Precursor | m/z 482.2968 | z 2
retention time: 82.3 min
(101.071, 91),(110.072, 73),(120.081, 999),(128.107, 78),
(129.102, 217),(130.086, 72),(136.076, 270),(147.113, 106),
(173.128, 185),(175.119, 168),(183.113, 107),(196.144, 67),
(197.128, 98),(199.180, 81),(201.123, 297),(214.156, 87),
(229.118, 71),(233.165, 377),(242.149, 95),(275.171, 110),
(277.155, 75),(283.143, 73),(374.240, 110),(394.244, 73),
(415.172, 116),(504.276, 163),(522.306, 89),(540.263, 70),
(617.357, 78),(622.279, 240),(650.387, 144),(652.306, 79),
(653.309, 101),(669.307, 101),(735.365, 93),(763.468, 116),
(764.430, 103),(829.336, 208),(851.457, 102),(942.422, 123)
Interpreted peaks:
201.123 b2
136.076 Imm-Y
129.102 y1-H2O
173.128 a2
650.387 y6
763.468 y7
374.240 y4
275.171 y3
183.113 b2-H2O
147.113 y1
130.086 y1-NH3
Sequence: VTLYIVAGK (near certain)
Mods: none; Elemental formula: C46H78N10O12; Theoretical neutral mass: 962.5801 Da; Error: -1.1 ppm; Backbone bonds with an ion: 5 of 8; Source protein: E3 ubiquitin-protein ligase TRIM31 (Trim31, Q8R0K2); Organism: Mus musculus
Further peaks fit a co-eluting peptide: FLQLLC[+57.0215]ENHNR, 3+, precursor 481.91. Ions: y1 175.119, y4 540.263, y5 669.307, y6 829.336, y7 942.422

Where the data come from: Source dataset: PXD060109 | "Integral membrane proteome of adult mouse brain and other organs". Biological source: Mus musculus. Sample details: genotype: wild type; material: intestine; extract: integral membrane fraction (carbonate-extracted); time: adult. Cleaved with trypsin.